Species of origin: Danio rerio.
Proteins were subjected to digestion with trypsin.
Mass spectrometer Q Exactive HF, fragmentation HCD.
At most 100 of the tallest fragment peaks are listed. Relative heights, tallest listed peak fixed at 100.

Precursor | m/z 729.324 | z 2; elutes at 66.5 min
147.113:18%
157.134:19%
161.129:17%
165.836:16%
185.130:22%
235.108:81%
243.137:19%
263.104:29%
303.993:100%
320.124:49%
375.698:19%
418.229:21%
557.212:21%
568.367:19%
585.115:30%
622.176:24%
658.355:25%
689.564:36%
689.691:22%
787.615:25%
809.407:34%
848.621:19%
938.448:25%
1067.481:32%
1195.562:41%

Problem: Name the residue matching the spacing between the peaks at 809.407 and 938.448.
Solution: Gap: 129.041 | Match: glutamate (E) | Residue mass: 129.043

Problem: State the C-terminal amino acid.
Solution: K, lysine.

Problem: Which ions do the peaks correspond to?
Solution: 147.113 [y1], 418.229 [y4], 809.407 [y7], 938.448 [y8], 1067.481 [y9], 1195.562 [y11], 263.104 [b2], 320.124 [b3], 235.108 [a2]

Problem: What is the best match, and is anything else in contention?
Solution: DFGAEEYLN(deam)GDVK
Confidence: highly likely
Other candidates: n/a

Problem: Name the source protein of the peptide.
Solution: L-threonine ammonia-lyase (LOC100331665, A0AC58H3C9), residues 212 to 224.